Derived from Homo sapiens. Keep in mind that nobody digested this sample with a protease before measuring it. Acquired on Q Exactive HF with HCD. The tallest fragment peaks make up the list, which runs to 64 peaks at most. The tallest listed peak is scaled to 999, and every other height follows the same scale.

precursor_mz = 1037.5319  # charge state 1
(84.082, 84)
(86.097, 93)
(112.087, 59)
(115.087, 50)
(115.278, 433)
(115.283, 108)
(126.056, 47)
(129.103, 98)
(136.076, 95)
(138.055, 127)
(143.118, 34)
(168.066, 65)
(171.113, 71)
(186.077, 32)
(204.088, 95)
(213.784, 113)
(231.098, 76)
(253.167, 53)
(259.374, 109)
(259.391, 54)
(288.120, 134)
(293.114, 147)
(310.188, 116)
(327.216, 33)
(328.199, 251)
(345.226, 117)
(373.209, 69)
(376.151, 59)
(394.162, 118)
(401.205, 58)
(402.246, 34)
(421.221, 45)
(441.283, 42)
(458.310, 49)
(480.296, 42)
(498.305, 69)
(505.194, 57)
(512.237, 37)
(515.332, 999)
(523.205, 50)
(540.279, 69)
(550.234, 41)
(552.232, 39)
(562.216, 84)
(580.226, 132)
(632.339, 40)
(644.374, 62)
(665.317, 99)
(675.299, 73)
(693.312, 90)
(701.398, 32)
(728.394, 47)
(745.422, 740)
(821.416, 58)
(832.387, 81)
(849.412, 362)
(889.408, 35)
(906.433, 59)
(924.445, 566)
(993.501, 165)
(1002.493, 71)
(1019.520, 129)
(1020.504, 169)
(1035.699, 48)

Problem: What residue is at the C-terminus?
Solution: L/I (leucine or isoleucine).

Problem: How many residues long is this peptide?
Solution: Length: 9 residues.

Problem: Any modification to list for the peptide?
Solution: No.

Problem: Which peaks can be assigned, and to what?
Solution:
86.10: imm L/I
112.09: imm R-NH3
136.08: imm Y
171.11: y2-H2O
231.10: int ET
288.12: int TEG
293.11: b2
327.22: y3-H2O
345.23: y3
394.16: b3
401.21: int TEGI
441.28: y4-NH3
458.31: y4
498.31: y5-NH3
505.19: b4-H2O
515.33: y5
523.21: b4
552.23: a5
562.22: b5-H2O
580.23: b5
644.37: y6
665.32: a6
675.30: b6-H2O
693.31: b6
728.39: y7-NH3
745.42: y7
821.42: a7
832.39: b7-NH3
849.41: b7
889.41: b8-NH3
906.43: b8
1019.52: p-H2O
1020.50: p-NH3

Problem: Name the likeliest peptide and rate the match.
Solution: YETEGIRGL (prob. 0.99)

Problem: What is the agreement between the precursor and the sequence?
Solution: Taking 1037.5262 as the calculated m/z, the error equals +5.5 ppm.

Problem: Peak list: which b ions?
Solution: b2, b3, b4, b5, b6, b7 and b8.